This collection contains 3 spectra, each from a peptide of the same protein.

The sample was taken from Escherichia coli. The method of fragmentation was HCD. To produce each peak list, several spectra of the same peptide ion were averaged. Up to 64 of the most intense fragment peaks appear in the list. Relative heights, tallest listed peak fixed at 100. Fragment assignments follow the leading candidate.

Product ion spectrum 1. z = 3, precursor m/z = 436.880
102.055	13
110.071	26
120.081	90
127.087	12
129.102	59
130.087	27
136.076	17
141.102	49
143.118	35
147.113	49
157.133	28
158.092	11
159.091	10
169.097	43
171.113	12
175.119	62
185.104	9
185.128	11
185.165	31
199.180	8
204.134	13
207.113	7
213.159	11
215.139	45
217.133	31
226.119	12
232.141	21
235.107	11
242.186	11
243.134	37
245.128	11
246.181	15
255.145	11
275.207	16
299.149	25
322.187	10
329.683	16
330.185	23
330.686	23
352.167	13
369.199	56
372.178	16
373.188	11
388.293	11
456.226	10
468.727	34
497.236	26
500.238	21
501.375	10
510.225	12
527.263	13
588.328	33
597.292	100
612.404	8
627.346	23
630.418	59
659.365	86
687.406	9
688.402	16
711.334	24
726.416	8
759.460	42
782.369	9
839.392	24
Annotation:
175.119 y1 +R
232.141 y2 +G
369.199 y3 +H
185.104 y3++
500.238 y4 +M
597.292 y5 +P
299.149 y5++
711.334 y6 +N
782.369 y7 +A
839.392 y8 +G
468.727 y9++ +P
497.236 y10++ +G
169.097 b2 +AP
373.188 b4 +FG
527.263 b6 +PG
158.092 y1-NH3
141.102 a2
217.133 internal PF-CO
226.119 internal PGA
245.128 internal PF
456.226 internal PFGPG
110.071 imm. H
120.081 imm. F
Leading candidate: APFGPGANPMHGR
Conf.: 0.99
Not ruled out: none

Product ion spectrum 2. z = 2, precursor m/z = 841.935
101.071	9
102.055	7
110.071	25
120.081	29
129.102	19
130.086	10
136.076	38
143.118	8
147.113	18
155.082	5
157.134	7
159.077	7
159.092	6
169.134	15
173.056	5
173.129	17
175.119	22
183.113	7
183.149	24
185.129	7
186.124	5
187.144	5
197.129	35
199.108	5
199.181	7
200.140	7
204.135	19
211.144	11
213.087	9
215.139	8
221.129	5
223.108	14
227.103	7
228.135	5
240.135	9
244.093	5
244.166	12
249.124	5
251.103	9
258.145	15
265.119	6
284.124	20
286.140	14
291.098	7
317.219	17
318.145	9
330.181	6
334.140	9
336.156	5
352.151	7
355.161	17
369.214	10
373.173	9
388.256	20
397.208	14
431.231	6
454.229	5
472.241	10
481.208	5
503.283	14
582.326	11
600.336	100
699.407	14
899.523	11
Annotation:
147.113 y1 +K
204.135 y2 +G
317.219 y3 +L
388.256 y4 +A
503.283 y5 +N(+0.98)
600.336 y6 +P
699.407 y7 +V
899.523 y9 +SI
173.056 b2 +DG
286.140 b3 +I
373.173 b4 +S
129.102 y1-H2O
130.086 y1-NH3
186.124 y2-H2O
355.161 b4-H2O
258.145 a3
157.134 internal AL-CO
169.134 internal VP-CO
185.129 internal AL
197.129 internal VP
213.087 internal PN(+0.98)
221.129 internal TF-CO
223.108 internal SY-CO
249.124 internal TF
251.103 internal SY
265.119 internal YT
284.124 internal PN(+0.98)A
318.145 internal TFS-H2O
334.140 internal SYT-H2O
336.156 internal TFS
352.151 internal SYT
397.208 internal PN(+0.98)AL
454.229 internal PN(+0.98)ALG
120.081 imm. F
136.076 imm. Y
Leading candidate: DGISYTFSIVPN(+0.98)ALGK
Conf.: 0.99
Not ruled out: none

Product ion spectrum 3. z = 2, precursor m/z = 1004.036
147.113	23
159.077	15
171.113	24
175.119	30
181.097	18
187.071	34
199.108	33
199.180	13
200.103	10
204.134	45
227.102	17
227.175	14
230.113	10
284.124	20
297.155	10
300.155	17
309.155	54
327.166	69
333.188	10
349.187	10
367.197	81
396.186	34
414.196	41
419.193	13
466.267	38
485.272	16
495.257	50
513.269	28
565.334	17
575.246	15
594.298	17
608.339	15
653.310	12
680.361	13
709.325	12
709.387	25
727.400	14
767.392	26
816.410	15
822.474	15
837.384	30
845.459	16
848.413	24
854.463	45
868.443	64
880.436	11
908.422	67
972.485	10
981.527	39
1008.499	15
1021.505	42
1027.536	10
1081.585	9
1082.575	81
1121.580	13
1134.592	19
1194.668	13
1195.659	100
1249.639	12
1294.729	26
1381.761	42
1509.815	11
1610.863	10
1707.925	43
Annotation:
147.113 y1 +K
204.134 y2 +G
367.197 y3 +Y
466.267 y4 +V
565.334 y5 +V
680.361 y6 +N(+0.98)
767.392 y7 +S
868.443 y8 +T
981.527 y9 +I
1082.575 y10 +T
1195.659 y11 +L
1294.729 y12 +V
1381.761 y13 +S
1509.815 y14 +Q
1610.863 y15 +T
1707.925 y16 +P
854.463 y16++
187.071 b2 +DA
300.155 b3 +I
349.187 y3-H2O
845.459 y16-H2O++
159.077 a2
171.113 internal PT-CO
181.097 internal PT-H2O
199.108 internal PT
230.113 internal TQ
309.155 internal PTQ-H2O
327.166 internal PTQ
414.196 internal PTQS
513.269 internal PTQSV
Leading candidate: DAIPTQSVLTITSN(+0.98)VVYGK
Conf.: 0.99
Not ruled out: none

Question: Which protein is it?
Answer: Formate acetyltransferase 1 (pflB, P09373).

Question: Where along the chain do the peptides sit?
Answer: DAIPTQSVLTITSNVVYGK (597-615), APFGPGANPMHGR (628-640), DGISYTFSIVPNALGK (662-677).

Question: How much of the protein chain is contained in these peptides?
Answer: Out of 760 residues, 48; that is 6%.